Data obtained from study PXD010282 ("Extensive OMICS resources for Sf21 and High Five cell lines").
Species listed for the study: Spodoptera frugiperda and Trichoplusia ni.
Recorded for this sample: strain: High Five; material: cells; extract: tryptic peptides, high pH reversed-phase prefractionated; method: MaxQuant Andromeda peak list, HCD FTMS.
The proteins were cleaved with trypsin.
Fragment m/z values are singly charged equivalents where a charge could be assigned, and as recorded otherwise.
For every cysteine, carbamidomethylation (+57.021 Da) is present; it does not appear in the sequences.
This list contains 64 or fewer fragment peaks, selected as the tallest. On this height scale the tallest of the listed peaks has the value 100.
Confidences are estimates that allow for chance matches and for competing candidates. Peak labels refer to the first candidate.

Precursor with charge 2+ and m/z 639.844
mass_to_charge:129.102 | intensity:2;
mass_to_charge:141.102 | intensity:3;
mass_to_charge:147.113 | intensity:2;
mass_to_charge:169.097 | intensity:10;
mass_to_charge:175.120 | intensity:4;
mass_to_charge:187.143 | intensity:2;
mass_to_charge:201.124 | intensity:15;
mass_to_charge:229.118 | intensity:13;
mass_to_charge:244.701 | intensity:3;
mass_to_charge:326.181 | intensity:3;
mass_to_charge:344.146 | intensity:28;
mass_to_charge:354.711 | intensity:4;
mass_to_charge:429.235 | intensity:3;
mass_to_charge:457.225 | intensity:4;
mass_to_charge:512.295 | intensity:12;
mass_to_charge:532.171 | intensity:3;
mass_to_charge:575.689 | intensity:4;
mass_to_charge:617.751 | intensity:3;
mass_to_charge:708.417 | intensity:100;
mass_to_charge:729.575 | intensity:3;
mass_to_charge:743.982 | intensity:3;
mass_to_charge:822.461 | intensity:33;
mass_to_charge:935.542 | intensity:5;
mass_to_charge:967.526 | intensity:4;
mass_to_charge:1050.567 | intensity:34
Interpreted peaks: 175.120 y1, 512.295 y4, 708.417 y6, 354.711 y6++, 822.461 y7, 935.542 y8, 1050.567 y9, 229.118 b2, 344.146 b3, 457.225 b4, 201.124 a2, 429.235 a4
Possible sequences:
  VEDLNPVSIHR: 0.99
Elemental formula: C55H91N17O18
Calculated monoisotopic mass: 1277.6728 Da
Matched intensity: 85%
Backbone bonds with an ion: 6 of 10
From protein: Vacuolar protein sorting-associated protein 13 (LOC113507727, A0A7E5X254)
Location: 1112-1122
Organism: Trichoplusia ni
Precursor neutral mass: 1277.673 Da
Residues whose order the peaks leave open: V1-E2, P6-V7, S8-H10